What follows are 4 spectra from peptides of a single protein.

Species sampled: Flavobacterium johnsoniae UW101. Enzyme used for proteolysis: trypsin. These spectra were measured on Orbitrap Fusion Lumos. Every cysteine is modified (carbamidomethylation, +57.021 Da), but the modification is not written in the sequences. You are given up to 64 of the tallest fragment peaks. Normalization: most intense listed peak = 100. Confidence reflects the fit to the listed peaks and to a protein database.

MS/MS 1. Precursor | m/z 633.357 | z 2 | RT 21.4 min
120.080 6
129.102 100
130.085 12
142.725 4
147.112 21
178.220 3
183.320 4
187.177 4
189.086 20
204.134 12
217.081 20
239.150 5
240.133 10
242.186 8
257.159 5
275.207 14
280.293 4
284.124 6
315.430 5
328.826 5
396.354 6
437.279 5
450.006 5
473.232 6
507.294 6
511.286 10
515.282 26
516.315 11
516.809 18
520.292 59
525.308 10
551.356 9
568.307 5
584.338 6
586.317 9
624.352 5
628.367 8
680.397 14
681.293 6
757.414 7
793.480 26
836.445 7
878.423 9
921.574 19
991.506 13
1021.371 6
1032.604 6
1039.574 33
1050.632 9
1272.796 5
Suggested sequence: SEQKIEYLKK
Confidence in the match: 99%
Competing matches: n/a
Ion assignments:
129.102,y(1)-18
130.085,y(1)-17
147.112,y(1)
189.086,a(2)
217.081,b(2)
275.207,y(2)
473.232,b(4)
516.315,y(8)-18^2
516.809,y(8)-17^2
551.356,y(4)
568.307,b(5)-18
586.317,b(5)
624.352,precursor-18^2
680.397,y(5)
793.480,y(6)
878.423,b(7)
921.574,y(7)
991.506,b(8)
1032.604,y(8)-17
Further peaks fit a co-eluting peptide: VKPGEKIPVDGK (2+), giving y(2) 204.134, b(5) 511.286, y(5) 515.282, y(6) 628.367, y(10) 1039.574

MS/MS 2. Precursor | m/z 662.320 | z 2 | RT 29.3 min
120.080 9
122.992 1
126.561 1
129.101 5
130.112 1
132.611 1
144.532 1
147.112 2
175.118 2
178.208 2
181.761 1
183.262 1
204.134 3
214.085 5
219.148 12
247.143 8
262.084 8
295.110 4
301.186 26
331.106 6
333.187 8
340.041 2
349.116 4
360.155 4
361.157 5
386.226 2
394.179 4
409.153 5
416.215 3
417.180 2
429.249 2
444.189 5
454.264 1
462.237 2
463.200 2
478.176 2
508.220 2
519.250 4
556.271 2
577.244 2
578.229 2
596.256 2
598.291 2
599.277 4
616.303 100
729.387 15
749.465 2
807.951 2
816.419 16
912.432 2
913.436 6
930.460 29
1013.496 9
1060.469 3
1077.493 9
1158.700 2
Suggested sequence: VFM(+15.99)NSIPGEGTR
Confidence in the match: 99%
Competing matches: n/a
Ion assignments:
120.080,Imm-F
175.118,y(1)
219.148,a(2)
247.143,b(2)
262.084,int. M(+15.99)N
295.110,int. FM(+15.99)
331.106,int. M(+15.99)NS-18
333.187,y(3)
349.116,int. M(+15.99)NS
394.179,b(3)
409.153,int. FM(+15.99)N
508.220,b(4)
519.250,y(5)
577.244,b(5)-18
578.229,b(5)-17
598.291,y(6)-18
599.277,y(6)-17
616.303,y(6)
729.387,y(7)
816.419,y(8)
913.436,y(9)-17
930.460,y(9)
1013.496,y(10)-64
1060.469,y(10)-17
1077.493,y(10)

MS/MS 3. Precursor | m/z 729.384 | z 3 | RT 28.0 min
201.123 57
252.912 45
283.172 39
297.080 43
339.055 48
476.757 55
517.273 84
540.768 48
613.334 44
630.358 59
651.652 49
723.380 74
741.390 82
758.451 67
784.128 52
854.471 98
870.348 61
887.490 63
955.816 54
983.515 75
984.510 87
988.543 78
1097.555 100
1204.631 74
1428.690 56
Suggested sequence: EVERLNLENTTEKINQQK
Confidence in the match: 99%
Competing matches: n/a
Ion assignments:
201.123,a(2)
517.273,y(4)
540.768,b(9)-17^2
613.334,y(5)-17
630.358,y(5)
723.380,y(12)^2
741.390,b(6)
758.451,y(6)
854.471,b(7)
887.490,y(7)
983.515,b(8)
984.510,b(8)+i
988.543,y(8)
1097.555,b(9)
1428.690,b(12)

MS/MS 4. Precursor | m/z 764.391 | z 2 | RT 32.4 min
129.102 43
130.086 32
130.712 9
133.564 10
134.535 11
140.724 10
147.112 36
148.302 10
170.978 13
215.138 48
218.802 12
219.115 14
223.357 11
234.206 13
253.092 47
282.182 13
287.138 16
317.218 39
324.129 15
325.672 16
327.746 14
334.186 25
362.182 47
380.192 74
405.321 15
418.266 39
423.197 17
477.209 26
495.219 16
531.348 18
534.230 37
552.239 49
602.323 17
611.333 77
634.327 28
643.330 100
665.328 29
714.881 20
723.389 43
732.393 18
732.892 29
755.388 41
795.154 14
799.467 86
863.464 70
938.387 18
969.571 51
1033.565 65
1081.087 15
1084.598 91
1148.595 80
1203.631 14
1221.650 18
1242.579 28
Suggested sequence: EIHDGIGQM(+15.99)LTGLK
Confidence in the match: 99%
Competing matches: n/a
Ion assignments:
129.102,y(1)-18
130.086,y(1)-17
147.112,y(1)
215.138,a(2)
253.092,int. HD
317.218,y(3)
362.182,b(3)-18
380.192,b(3)
418.266,y(4)
423.197,int. IHDG
477.209,b(4)-18
495.219,b(4)
531.348,y(5)
534.230,b(5)-18
552.239,b(5)
611.333,y(12)-64^2
634.327,y(12)-18^2
643.330,y(12)^2
665.328,b(6)
732.393,precursor-64^2
732.892,precursor-64^2+i
755.388,precursor-18^2
799.467,y(8)-64
863.464,y(8)
969.571,y(10)-64
1033.565,y(10)
1084.598,y(11)-64
1148.595,y(11)
1221.650,y(12)-64

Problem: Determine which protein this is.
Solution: Oxygen sensor histidine kinase NreB (Fjoh_4627, A5FAZ2).

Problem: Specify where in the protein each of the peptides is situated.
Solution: EVERLNLENTTEKINQQK (372-389), EIHDGIGQMLTGLK (409-422), SEQKIEYLKK (436-445), VFMNSIPGEGTR (583-594).

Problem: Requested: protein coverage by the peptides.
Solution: Out of 603 residues, 54; that is 9%.